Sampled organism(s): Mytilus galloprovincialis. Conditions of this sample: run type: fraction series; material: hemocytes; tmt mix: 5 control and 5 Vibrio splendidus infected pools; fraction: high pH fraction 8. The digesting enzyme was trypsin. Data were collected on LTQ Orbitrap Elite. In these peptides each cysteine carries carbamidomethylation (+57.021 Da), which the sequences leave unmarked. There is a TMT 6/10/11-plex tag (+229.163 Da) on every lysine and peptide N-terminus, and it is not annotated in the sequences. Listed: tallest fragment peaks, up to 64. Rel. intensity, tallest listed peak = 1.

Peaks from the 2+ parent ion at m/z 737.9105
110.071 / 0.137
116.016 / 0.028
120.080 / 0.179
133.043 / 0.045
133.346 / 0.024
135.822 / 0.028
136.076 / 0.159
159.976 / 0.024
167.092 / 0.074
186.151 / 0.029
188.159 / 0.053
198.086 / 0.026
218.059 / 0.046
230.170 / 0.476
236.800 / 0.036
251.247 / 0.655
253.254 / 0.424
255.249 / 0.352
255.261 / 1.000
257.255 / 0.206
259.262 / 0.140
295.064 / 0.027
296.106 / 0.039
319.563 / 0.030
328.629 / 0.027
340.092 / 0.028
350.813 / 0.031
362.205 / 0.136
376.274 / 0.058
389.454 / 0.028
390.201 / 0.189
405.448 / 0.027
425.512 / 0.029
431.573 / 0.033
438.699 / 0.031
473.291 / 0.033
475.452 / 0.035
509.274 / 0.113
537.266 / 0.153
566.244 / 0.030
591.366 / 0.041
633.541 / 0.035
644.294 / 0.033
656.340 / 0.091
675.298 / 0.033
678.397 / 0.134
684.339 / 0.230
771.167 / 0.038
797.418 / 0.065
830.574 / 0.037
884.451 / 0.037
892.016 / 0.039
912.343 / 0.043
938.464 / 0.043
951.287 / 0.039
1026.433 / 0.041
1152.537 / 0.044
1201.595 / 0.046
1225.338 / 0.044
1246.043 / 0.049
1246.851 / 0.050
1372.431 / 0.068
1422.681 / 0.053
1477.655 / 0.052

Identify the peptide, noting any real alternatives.
CFFISTNK, secure

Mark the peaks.
376.274 = y1, 591.366 = y3, 678.397 = y4, 390.201 = b1, 537.266 = b2, 684.339 = b3, 797.418 = b4, 884.451 = b5, 473.291 = y2-NH3, 362.205 = a1, 509.274 = a2, 656.340 = a3, 120.080 = Imm-F, 133.043 = Imm-C(cam), 230.170 = intact tag

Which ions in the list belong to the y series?
y1, y3 and y4.

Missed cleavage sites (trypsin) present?
No, none.

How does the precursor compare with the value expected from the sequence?
Compared with the calculated m/z (737.9101), the error amounts to +0.6 ppm.

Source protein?
C-type lectin domain-containing protein (MGAL_10B040715, A0A8B6CUX6), residues 73 to 80.